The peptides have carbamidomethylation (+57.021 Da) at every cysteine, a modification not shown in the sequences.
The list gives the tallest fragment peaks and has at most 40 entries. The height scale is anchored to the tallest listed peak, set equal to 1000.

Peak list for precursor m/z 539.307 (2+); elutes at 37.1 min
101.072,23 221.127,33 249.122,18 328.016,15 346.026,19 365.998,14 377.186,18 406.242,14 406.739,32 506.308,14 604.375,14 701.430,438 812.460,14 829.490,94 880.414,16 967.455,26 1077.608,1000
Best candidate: TFQPSTIKR - 90%
Modified residues: none; Chemical formula: C48H80N14O14; Theoretical neutral mass: 1076.5978 Da; Intensity explained: 94%; Cleavages seen: 3 of 8; From protein: Large ribosomal subunit protein bL34 (rpmH, C3K1G4); Location: 4-12; Species: Pseudomonas fluorescens; Residues whose order the peaks leave open: T1-F2, S5-R9
Identified fragments:
101.072,23 [imm. Q] 221.127,33 [a2+] 249.122,18 [b2+] 328.016,15 [?] 346.026,19 [?] 365.998,14 [?] 377.186,18 [b3+] 406.242,14 [y7-H2O++] 406.739,32 [y7-NH3++] 506.308,14 [?] 604.375,14 [y5+] 701.430,438 [y6+] 812.460,14 [y7-NH3+] 829.490,94 [y7+] 880.414,16 [?] 967.455,26 [?] 1077.608,1000 [precursor+]

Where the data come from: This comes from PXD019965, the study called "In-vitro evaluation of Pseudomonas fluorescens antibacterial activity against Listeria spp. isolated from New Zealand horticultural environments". The sample comes from Pseudomonas fluorescens. Sample conditions: material: cells; medium: BHI broth; time: 24 h growth; extract: whole-cell lysate, tryptic digest. Protease for the digest: trypsin. The spectra were recorded on TripleTOF 6600.